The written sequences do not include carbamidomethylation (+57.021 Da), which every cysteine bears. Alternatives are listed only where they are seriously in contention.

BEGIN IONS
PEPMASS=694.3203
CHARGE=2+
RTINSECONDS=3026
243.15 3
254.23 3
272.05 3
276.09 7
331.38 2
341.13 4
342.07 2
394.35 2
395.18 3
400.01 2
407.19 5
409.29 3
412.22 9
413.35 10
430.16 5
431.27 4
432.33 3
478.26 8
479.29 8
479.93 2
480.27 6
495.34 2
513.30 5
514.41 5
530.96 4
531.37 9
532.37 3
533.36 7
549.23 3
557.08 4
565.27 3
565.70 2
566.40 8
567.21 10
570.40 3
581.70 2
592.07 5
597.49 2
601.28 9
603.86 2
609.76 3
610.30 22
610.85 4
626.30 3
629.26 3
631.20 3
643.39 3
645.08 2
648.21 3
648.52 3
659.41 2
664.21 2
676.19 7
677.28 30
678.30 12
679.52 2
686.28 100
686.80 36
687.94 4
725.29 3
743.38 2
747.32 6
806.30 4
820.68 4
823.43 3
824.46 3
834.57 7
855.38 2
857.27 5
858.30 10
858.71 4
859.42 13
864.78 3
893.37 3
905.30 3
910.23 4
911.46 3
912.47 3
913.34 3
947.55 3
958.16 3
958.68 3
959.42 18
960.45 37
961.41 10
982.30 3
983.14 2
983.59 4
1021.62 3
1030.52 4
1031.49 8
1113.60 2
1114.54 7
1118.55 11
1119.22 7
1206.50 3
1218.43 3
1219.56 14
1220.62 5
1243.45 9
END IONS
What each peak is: 276.09 [y2], 407.19 [y3], 478.26 [y4], 565.27 [y5], 272.05 [b3], 430.16 [b5], 531.37 [b6], 823.43 [b8], 677.28 [y6-NH3], 254.23 [b3-H2O], 341.13 [b4-H2O], 412.22 [b5-H2O], 513.30 [b6-H2O], 686.28 [parent-NH3(2+)], 532.37 [b6 iso1], 678.30 [y6-NH3 iso1]
Suggested sequence: AVTSATYESAMEK (99%)
Mods: none; Calculated mass: 1386.6337 Da; Matched intensity: 31%; Bond coverage: 7 of 12; From protein: Uncharacterized protein (AB1Y20_022036, A0AB34JER3); Protein's organism: Prymnesium parvum; Observed mass: 1386.626 Da

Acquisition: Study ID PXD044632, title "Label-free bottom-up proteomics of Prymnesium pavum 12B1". Species sampled: Prymnesium parvum. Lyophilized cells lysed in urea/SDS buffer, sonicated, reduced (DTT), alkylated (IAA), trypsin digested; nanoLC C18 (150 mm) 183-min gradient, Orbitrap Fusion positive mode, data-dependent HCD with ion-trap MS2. Experimental condition: strain: 12B1; material: lyophilized cell pellet; extract: tryptic peptides (urea/SDS lysate). The sample was digested using trypsin. Mass spectrometer Orbitrap Fusion, fragmentation CID. The fragment scans are low resolution (about ±0.5 m/z).